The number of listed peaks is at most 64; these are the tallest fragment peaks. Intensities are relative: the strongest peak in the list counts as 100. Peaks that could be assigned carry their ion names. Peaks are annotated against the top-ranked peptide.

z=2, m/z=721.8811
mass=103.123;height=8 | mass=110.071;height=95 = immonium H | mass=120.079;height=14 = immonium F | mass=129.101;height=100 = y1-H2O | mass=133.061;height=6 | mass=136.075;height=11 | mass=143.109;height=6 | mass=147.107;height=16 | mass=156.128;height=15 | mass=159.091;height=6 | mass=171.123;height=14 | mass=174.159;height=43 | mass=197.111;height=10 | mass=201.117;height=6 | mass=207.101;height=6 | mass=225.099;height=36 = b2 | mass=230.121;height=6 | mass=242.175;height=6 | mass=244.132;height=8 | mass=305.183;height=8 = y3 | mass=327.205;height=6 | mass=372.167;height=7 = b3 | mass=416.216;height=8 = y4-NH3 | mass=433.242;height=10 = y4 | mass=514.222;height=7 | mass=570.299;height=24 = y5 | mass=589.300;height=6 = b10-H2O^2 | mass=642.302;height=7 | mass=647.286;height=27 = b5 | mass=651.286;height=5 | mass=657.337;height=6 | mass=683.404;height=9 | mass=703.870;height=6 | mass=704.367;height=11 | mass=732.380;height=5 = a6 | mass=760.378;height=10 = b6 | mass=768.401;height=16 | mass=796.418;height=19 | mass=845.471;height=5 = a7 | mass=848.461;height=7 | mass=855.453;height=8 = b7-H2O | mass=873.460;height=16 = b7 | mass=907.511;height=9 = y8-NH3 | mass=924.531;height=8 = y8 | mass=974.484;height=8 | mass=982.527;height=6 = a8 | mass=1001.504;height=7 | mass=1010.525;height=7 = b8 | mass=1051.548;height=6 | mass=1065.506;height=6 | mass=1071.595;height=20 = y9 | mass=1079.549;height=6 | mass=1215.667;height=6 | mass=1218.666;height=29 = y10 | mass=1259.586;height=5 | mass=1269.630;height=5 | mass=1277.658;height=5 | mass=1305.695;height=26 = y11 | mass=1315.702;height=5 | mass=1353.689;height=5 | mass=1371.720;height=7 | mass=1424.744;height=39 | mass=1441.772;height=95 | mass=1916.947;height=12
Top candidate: HSFFQLIHQGTK
Probability: 0.50
Alternatives: HSFFQLLHQGTK (0.50)
Neutral mass: 1441.748 Da

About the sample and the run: Protein digestion was performed with trypsin.